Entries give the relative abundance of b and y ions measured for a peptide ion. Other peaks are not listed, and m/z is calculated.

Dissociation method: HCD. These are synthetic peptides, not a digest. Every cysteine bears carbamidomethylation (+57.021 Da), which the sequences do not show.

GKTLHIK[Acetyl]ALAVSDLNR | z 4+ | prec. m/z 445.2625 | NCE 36
175.119 24 y1+
186.124 8 b2+
201.627 1 y3++
269.161 2 b5++
289.162 27 y2+
402.246 91 y3+
410.756 20 b7++
421.259 1 b12+++
446.274 53 b8++
502.816 18 b9++
517.273 46 y4+
537.314 9 b5+
538.335 10 b10++
604.305 100 y5+
650.398 10 b6+
703.373 7 y6+
820.504 12 b7+
891.541 34 b8+
1004.625 8 b9+
1075.662 7 b10+

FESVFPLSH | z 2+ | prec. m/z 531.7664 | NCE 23
156.077 6 y1+
243.109 4 y2+
277.118 65 b2+
300.661 2 y5++
364.150 12 b3+
393.711 2 y7++
453.246 36 y4+
458.232 1 y8++
463.219 6 b4+
600.314 52 y5+
610.287 4 b5+
699.382 12 y6+
786.414 100 y7+
907.456 1 b8+
915.457 8 y8+

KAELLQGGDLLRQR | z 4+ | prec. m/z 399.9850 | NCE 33
175.119 17 y1+
200.139 6 b2+
286.685 4 y4++
303.178 7 y2+
329.182 10 b3+
343.227 48 y5++
400.741 10 y6++
429.251 12 y7++
442.266 65 b4+
457.762 100 y8++
459.279 3 y3+
513.285 69 b10++
521.791 38 y9++
555.350 24 b5+
578.333 2 y10++

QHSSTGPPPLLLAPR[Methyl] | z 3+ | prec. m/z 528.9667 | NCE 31
189.135 9 y1+
266.125 4 b2+
286.187 10 y2+
299.633 2 b6++
348.159 25 b7++
357.224 37 y3+
396.685 56 b8++
397.268 5 y7++
445.212 18 b9++
445.795 35 y8++
470.309 70 y4+
494.321 9 y9++
501.754 8 b10++
558.296 4 b11++
583.393 65 y5+
598.258 74 b6+
695.311 10 b7+
696.477 31 y6+
792.363 4 b8+
793.529 100 y7+
890.582 41 y8+
1002.500 13 b10+
1115.584 2 b11+

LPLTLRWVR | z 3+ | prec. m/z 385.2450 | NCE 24
175.119 2 y1+
211.144 3 b2+
415.753 11 y6++
472.295 33 y7++
520.822 100 y8++

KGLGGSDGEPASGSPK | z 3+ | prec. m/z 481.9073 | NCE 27
244.166 5 y2+
299.208 2 b3+
322.174 100 y7++
336.669 2 b8++
356.229 1 b4+
388.219 3 y4+
401.190 3 b9++
413.251 3 b5+
449.717 3 b10++
475.251 18 y5+
500.283 4 b6+
546.288 16 y6+
615.310 12 b7+
643.341 51 y7+
672.331 24 b8+
801.374 45 b9+

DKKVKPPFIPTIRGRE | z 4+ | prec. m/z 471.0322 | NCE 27
244.129 2 b2+
300.197 1 b5++
348.724 3 b6++
395.896 1 y10+++
414.738 3 y7++
428.247 14 y11+++
470.784 4 b8++
471.293 100 b4+
544.814 2 y9++
546.667 9 y14+++
593.341 8 y10++
641.867 4 y11++

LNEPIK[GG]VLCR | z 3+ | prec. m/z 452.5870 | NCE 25
175.119 8 y1+
228.134 34 b2+
335.150 30 y2+
357.177 21 b3+
395.224 40 y5++
405.229 9 b6++
448.234 76 y3+
454.230 11 b4+
500.292 90 y7++
547.302 100 y4+
564.813 16 y8++
567.314 16 b5+
621.835 26 y9++
789.440 18 y5+
809.452 10 b6+
902.524 4 y6+
908.520 5 b7+
999.577 10 y7+

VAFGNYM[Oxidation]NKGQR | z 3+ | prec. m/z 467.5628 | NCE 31
171.113 50 b2+
175.119 22 y1+
303.178 6 y2+
360.199 57 y3+
375.190 8 y6++
456.721 33 y7++
488.294 18 y4+
513.743 28 y8++
542.254 100 y9++
602.337 43 y5+
615.788 84 y10++
651.306 40 y11++
652.309 5 b6+
749.372 42 y6+
912.436 18 y7+
1026.479 5 y8+
1083.500 12 y9+

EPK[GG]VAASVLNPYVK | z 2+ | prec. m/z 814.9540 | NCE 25
147.113 7 y1+
246.181 7 y2+
469.241 12 b3+
506.297 39 y4+
568.309 5 b4+
620.340 20 y5+
692.367 16 b12++
701.906 22 y12++
733.424 18 y6+
750.433 13 y13++
832.493 14 y7+
919.525 41 y8+
990.562 48 y9+
1061.599 100 y10+
1123.611 4 b10+
1160.667 32 y11+
1402.805 4 y12+

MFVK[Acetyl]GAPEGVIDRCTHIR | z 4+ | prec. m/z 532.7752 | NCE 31
175.119 2 y1+
274.649 4 b4++
279.116 13 b2+
303.159 4 b5++
378.185 2 b3+
390.545 1 y9+++
409.552 2 y10+++
421.724 10 y6++
479.238 9 y7++
484.917 78 y12+++
535.780 24 y8++
548.290 2 b4+
584.305 12 y15+++
585.314 8 y9++
605.312 13 b5+
613.825 88 y10++
617.328 2 y16+++
676.349 11 b6+
678.346 58 y11++
726.872 100 y12++
762.391 9 y13++
790.902 50 y14++
875.954 13 y15++
959.466 1 b9+

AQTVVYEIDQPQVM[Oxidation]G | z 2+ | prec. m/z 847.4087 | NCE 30
200.103 15 b2+
223.075 39 y2+
301.151 19 b3+
322.143 30 y3+
400.219 16 b4+
450.202 4 y4+
499.287 9 b5+
547.254 100 y5+
662.351 6 b6+
675.313 7 y6+
791.393 7 b7+
903.424 5 y8+
904.477 3 b8+
1147.563 4 b10+